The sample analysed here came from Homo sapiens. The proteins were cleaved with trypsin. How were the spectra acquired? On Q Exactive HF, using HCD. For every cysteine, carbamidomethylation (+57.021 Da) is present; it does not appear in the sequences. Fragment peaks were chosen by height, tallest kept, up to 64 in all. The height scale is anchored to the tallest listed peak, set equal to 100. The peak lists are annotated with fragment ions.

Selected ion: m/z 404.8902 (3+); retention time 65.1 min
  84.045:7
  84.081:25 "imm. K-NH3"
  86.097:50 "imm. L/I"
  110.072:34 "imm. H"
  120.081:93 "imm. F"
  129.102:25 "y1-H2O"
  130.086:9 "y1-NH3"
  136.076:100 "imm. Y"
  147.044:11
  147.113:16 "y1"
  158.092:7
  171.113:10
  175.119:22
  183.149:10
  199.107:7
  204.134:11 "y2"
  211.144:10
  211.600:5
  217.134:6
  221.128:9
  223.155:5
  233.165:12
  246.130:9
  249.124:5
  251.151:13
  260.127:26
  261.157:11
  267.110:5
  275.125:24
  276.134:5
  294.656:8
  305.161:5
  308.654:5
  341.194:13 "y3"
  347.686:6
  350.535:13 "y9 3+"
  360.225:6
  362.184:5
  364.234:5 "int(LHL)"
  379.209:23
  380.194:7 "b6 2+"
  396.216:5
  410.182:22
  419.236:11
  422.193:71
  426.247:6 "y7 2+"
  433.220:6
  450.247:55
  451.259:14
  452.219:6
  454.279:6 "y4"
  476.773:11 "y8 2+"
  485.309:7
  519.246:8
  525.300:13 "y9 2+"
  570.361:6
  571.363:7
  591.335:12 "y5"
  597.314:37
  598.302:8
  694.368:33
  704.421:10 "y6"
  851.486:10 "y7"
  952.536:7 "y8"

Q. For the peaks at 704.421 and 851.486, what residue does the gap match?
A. Observed 147.065, residue mass 147.068, matched to phenylalanine (F).

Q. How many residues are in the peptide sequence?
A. 10 residues in total.

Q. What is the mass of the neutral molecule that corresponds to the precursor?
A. Subtract 1.00728 from the m/z and multiply the result by 3: 1211.649 Da.

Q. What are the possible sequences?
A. YPTFLHLHGK (0.99)